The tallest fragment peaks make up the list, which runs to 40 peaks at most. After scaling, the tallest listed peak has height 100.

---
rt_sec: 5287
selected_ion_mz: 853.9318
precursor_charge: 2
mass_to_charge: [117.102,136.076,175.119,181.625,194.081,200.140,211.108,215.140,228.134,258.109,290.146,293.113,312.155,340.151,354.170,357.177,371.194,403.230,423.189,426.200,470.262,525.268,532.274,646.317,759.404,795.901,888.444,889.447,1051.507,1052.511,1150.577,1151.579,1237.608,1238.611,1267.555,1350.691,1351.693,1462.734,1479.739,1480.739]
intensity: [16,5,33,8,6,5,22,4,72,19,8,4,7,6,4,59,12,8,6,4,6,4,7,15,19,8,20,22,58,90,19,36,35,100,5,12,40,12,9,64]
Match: VQELSVYEINELDR (very strong, 99%)
Mods: none
Theoretical neutral mass: 1705.8523 Da
Bonds covered: 12 of 13
Precursor neutral mass: 1705.849 Da
Order not fixed by the main ion series: V1-Q2
Assigned peaks: Y immonium (136.076), y1 (175.119), a2 (200.140), b2-NH3 (211.108), b2 (228.134), int QE (258.109), y2 (290.146), int YE (293.113), b3-NH3 (340.151), b3 (357.177), int QEL (371.194), y3 (403.230), b4 (470.262), y4 (532.274), y5 (646.317), y6 (759.404), y7 (888.444), y7 iso1 (889.447), y8 (1051.507), y9 (1150.577), y10 (1237.608), y11 (1350.691), y12 (1479.739)

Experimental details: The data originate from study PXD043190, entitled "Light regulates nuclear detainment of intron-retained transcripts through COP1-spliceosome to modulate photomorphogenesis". Organism of origin: Arabidopsis thaliana. Sample details: genotype: DCS3 overexpression (HA tag); treatment: immunoprecipitation bait DCS3 (HA tag). Proteins were digested with trypsin. MS instrument: Orbitrap Fusion | fragmentation: HCD.